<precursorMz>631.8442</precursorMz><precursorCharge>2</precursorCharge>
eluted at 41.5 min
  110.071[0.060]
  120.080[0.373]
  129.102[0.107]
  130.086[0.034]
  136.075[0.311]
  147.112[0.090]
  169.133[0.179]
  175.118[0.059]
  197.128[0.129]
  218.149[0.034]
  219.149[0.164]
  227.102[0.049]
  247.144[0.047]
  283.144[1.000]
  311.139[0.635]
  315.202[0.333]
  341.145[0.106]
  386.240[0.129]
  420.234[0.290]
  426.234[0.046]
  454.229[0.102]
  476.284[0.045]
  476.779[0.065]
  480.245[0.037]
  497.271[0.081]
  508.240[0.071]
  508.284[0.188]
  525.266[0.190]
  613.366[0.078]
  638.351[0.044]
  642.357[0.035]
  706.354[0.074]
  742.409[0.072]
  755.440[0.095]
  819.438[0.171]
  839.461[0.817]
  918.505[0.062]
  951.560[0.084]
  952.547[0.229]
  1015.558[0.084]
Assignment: FYLPENLAPAK - 99%
Mods: none; Molecular formula: C61H91N13O16; Calculated mass: 1261.6707 Da; Share of listed intensity explained: 74%; Bond coverage: 8 of 10; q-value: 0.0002; Measured neutral mass: 1261.674 Da; Order not fixed by the main ion series: F1-Y2, N6-L7
Ions assigned: a2 (283.14); y8 (839.46); b2 (311.14); immonium F (120.08); y3 (315.20); immonium Y (136.08); y8^2+ (420.23); y9 (952.55); int. PENLA (525.27); y4 (386.24); y1-H2O (129.10); int. PEN (341.15); int. LPEN (454.23); y1 (147.11); y6 (613.37); y7 (742.41); y9^2+ (476.78); int. PE (227.10); y2 (218.15); y1-NH3 (130.09)

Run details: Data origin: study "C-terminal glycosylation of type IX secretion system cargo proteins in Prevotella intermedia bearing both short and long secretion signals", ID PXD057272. Taxon: Prevotella intermedia ATCC 25611 = DSM 20706. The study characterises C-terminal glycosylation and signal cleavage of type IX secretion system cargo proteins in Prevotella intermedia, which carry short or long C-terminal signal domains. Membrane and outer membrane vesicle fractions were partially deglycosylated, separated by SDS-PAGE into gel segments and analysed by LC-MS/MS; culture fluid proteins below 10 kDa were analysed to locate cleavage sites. Sample details: strain: ATCC 25611; medium: brain-heart infusion and tryptic soy broth with hemin, vitamin K and cysteine; time: 24 h growth. Digestion: trypsin. The instrument used was Orbitrap Fusion Lumos.